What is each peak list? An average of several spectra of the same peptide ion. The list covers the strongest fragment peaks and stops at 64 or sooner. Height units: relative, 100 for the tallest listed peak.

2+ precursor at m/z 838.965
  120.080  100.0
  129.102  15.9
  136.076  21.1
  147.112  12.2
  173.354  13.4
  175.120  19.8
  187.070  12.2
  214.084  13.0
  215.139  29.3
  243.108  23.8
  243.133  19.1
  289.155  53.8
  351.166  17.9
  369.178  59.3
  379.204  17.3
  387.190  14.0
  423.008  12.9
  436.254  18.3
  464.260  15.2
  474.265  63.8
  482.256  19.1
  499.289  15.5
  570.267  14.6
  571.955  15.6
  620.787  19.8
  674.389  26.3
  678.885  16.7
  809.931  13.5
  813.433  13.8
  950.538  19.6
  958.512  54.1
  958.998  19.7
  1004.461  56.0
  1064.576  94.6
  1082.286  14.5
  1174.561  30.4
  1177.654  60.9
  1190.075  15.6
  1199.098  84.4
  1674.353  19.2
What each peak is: 175.120 [y1]; 474.265 [y4]; 674.389 [y6]; 950.538 [y8]; 1064.576 [y9]; 1177.654 [y10]; 243.133 [b2]; 387.190 [b4]; 369.178 [b4-H2O]; 482.256 [b5-H2O]; 215.139 [a2]; 136.076 [imm. Y]
Suggested sequence: ELGSIINLYVTPTTR
Match confidence: very high
Molecular formula: C75H125N19O24
Calculated mass: 1675.9145 Da
Bonds covered: 8 of 14
From protein: Ribosome-associated ATPase (rbbA, P37624)
Taxon: Escherichia coli
Order taken from the database: E1-L2, G3-S4, L8-Y9, V10-T11, P12-T14

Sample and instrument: Species of origin: Escherichia coli. How were the ions fragmented? By HCD.